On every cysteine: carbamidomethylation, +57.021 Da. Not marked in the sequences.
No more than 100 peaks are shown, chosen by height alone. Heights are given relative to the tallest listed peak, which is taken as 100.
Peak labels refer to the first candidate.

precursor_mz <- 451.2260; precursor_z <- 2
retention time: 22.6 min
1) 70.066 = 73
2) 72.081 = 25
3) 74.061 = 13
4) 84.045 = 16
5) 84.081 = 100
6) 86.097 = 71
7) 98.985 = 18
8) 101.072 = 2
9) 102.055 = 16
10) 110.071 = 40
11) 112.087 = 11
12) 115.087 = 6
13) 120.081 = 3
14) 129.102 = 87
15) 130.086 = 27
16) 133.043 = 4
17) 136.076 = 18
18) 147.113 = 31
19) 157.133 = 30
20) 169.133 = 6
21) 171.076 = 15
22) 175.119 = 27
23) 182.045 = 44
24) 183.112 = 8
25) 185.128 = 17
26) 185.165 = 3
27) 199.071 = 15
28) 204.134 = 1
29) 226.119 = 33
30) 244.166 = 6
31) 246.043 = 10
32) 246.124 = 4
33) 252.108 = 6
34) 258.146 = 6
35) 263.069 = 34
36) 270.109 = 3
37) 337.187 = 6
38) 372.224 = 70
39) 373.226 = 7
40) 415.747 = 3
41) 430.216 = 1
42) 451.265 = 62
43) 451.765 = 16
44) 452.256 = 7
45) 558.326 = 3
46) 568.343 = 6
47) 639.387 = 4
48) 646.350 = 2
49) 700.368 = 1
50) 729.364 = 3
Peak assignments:
147.11 y(1) +K
372.22 y(3) +PQ
568.34 y(5) +PV
639.39 y(6) +A
263.07 b(2) +DM[Oxidation]
129.10 y(1)-H2O
130.09 y(1)-NH3
258.15 y(2)-NH3
199.07 b(2)-CH4SO
270.11 b(3)-CH4SO
70.07 imm(P)
72.08 imm(V)
84.05 imm(Q-NH3)
84.08 imm(K-NH3)
101.07 imm(Q)
373.23 y(3) 13C
Best hit: DM[Oxidation]APVPQK, 0.99
Elemental formula: C38H64N10O13S | Monoisotopic mass: 900.4375 Da | Precursor mass error: -0.1 ppm | Bond coverage: 4 of 7 | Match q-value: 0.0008 | Measured neutral mass: 900.437 Da | Residues whose order the peaks leave open: D1-M2, P4-V5, P6-Q7

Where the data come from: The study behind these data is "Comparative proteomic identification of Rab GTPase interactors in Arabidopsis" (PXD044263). The sample was sourced from Arabidopsis thaliana. Sample conditions: strain: Col-0; material: roots; treatment: naphthyl acetic acid; dose: 5 µM; time: 3 days after treatment (17 days growth); medium: 0.3x Murashige and Skoog, 1% sucrose, liquid; extract: anti-GFP co-immunoprecipitation of crosslinked microsomes. Proteolysis was carried out with trypsin. Recorded on Q Exactive.